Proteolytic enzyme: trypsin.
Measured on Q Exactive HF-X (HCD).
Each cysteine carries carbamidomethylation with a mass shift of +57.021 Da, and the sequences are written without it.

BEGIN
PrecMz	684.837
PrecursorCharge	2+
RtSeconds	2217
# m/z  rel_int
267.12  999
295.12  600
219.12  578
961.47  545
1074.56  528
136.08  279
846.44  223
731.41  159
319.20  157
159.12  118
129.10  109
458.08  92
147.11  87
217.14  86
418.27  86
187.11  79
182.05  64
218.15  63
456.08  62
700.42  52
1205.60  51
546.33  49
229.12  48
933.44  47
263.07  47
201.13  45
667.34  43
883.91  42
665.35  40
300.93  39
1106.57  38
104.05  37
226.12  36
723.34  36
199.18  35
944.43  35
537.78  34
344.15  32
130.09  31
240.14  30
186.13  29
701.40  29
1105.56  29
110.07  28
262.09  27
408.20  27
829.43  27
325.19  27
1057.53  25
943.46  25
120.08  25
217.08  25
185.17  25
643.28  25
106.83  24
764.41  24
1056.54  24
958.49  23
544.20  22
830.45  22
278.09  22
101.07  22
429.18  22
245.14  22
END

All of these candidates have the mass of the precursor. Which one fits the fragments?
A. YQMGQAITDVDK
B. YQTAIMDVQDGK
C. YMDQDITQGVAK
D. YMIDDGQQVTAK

Pick D, YMIDDGQQVTAK. Matched b and y fragment ions: 2 for A, 2 for B, 6 for C and 13 for D.

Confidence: firm
Ion assignments:
101.07 → imm(Q)
104.05 → imm(M)
129.10 → y1-H2O+
130.09 → y1-NH3+
136.08 → imm(Y)
147.11 → y1+
201.13 → y2-NH3+
217.14 → int(MI-CO)
218.15 → y2+
229.12 → int(ID)
245.14 → int(MI)
267.12 → a2+
295.12 → b2+
319.20 → y3+
344.15 → int(IDD)
408.20 → b3+
418.27 → y4+
429.18 → int(DGQQ)
537.78 → y10++
546.33 → y5+
731.41 → y7+
846.44 → y8+
943.46 → y9-H2O+
961.47 → y9+
1056.54 → y10-H2O+
1057.53 → y10-NH3+
1074.56 → y10+
1205.60 → y11+